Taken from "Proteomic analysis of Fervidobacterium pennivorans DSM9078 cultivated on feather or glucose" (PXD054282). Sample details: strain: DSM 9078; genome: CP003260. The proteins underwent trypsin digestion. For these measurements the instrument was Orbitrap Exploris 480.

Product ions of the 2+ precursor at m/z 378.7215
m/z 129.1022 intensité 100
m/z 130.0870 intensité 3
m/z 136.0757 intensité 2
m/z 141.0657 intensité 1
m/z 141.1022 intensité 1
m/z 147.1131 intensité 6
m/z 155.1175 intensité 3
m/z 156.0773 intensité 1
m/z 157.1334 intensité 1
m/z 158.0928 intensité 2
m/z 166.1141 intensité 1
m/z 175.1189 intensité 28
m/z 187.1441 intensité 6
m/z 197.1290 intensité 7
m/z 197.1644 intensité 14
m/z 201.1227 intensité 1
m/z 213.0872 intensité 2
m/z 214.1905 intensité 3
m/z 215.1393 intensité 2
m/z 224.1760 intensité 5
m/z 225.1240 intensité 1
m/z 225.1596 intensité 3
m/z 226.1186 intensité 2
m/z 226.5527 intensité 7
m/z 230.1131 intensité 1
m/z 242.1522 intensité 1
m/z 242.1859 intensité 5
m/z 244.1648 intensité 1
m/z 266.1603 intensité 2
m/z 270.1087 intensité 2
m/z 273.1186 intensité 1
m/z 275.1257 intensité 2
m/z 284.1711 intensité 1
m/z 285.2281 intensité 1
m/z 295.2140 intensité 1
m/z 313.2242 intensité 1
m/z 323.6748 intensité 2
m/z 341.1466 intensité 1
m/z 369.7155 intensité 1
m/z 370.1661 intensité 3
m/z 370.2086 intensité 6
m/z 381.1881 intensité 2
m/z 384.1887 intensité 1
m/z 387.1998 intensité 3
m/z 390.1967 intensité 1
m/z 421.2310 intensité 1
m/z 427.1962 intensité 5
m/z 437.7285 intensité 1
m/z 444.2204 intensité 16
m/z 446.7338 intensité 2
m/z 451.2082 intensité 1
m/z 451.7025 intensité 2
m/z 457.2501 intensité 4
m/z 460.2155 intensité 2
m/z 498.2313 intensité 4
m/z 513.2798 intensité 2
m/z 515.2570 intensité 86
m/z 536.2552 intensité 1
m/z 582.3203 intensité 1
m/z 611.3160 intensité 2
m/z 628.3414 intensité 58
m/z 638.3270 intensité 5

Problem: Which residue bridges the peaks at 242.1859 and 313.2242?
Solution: Here the gap is 71.0383, a match for alanine (A) with its residue mass of 71.0371.

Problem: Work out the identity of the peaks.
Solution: 175.1189: y1 +R | 387.1998: y3 +PD | 444.2204: y4 +G | 515.2570: y5 +A | 628.3414: y6 +L | 242.1859: b2 +KL | 313.2242: b3 +A | 582.3203: b6 +GPD | 158.0928: y1-NH3 | 273.1186: y2-NH3 | 427.1962: y4-NH3 | 498.2313: y5-NH3 | 611.3160: y6-NH3 | 224.1760: b2-H2O | 225.1596: b2-NH3 | 295.2140: b3-H2O | 214.1905: a2 | 285.2281: a3 | 369.7155: parent-H2O 2+ | 370.2086: parent-NH3 2+ | 213.0872: int PD | 226.1186: int AGP | 242.1522: int LAG | 270.1087: int GPD | 341.1466: int AGPD

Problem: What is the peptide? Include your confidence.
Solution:
  KLAGPDR (confidence 99%)

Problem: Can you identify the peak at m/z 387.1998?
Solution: The peak at m/z 387.1998 belongs to y3, i.e. the last 3 residues (PDR), charge 1+.

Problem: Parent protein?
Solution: Transcriptional regulator with HTH domain and aminotransferase domain (Ferpe_0343, H9UAE1), residues 231 to 237.

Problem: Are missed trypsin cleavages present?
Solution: 1, after K1.

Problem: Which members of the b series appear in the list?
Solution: b2, b3 and b6.